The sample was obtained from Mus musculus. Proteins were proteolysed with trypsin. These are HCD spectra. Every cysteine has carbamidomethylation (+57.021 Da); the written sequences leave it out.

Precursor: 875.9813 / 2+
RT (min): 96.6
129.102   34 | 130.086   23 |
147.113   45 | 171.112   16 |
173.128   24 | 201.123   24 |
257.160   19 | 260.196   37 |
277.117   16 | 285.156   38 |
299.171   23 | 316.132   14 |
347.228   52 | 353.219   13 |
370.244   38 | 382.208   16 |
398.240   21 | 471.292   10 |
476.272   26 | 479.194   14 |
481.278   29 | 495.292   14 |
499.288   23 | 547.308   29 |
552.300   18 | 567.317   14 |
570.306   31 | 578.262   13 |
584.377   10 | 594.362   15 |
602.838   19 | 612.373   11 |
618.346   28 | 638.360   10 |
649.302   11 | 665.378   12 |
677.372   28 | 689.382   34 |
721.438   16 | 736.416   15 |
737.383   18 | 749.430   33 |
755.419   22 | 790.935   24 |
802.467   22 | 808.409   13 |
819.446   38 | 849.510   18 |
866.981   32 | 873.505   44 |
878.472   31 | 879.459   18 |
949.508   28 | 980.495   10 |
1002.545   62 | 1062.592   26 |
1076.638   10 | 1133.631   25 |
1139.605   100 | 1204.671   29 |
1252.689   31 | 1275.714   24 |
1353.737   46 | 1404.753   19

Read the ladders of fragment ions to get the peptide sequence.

Precursor at m/z 875.9813 and 2+, hence neutral mass 1749.948 Da.

For the y series, read from the C-terminus and start from water plus a proton (19.018):
y1 147.113: +128.095 = K
y2 260.196: +113.083 = L/I
y3 347.228: +87.032 = S
y4 476.272: +129.044 = E
y5 547.308: +71.036 = A
y6 618.346: +71.038 = A
y7 689.382: +71.036 = A
y8 802.467: +113.085 = L/I
y9 873.505: +71.038 = A
y10 1002.545: +129.040 = E
y11 1139.605: +137.060 = H
y12 1252.689: +113.084 = L/I
y13 1353.737: +101.048 = T
The gap from the last y ion to the whole peptide (MH+) is 397.22, which corresponds to residues not identified by this step

From a start of one proton (1.007), the b ions read from the N-terminal end:
b2 171.112: +170.105 = a gap consistent with A + V, or G + L/I
b? 299.171: +128.059 = a gap consistent with Q, or A + G
b? 398.240: +99.069 = V
b? 499.288: +101.048 = T
b? 612.373: +113.085 = L/I
b? 749.430: +137.057 = H
b? 878.472: +129.042 = E
b? 949.508: +71.036 = A
b? 1062.592: +113.084 = L/I
b? 1133.631: +71.039 = A
b? 1204.671: +71.040 = A
b? 1275.714: +71.043 = A
b? 1404.753: +129.039 = E
Whole peptide (MH+, less water) minus the last b ion: 328.19 = residues not identified by this step

These singly charged ions give only part of the sequence: <170.105><128.059>VTLHEALAAAESLK. L stands for leucine or isoleucine, which have the same mass.

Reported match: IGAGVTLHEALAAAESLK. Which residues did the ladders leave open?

170.105: IG, 170.106 by calculation
128.059: AG, 128.059 by calculation
The peptide's calculated mass is 1749.962 Da.

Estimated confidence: strong
Peak labels: y1-H2O at 129.102, y1-NH3 at 130.086, y1 at 147.113, b2 at 171.112, internal-VT-CO at 173.128, internal-VT at 201.123, y2 at 260.196, internal-GAGV at 285.156, b4 at 299.171, y3 at 347.228, a5 at 370.244, b5 at 398.240, a6 at 471.292, y4 at 476.272, b6-H2O at 481.278, b6 at 499.288, y5 at 547.308, b12^2 at 567.317, y11^2 at 570.306, a7 at 584.377, b7-H2O at 594.362, b13^2 at 602.838, b7 at 612.373, y6 at 618.346, b14^2 at 638.360, y13^2 at 677.372, y7 at 689.382, a8 at 721.438, b16-H2O^2 at 737.383, b8 at 749.430, y15^2 at 755.419, y16^2 at 790.935, y8 at 802.467, y17^2 at 819.446, parent-H2O^2 at 866.981, y9 at 873.505, b9 at 878.472, b10 at 949.508, y10 at 1002.545, b11 at 1062.592, b12 at 1133.631, y11 at 1139.605, b13 at 1204.671, y12 at 1252.689, b14 at 1275.714, y13 at 1353.737, b15 at 1404.753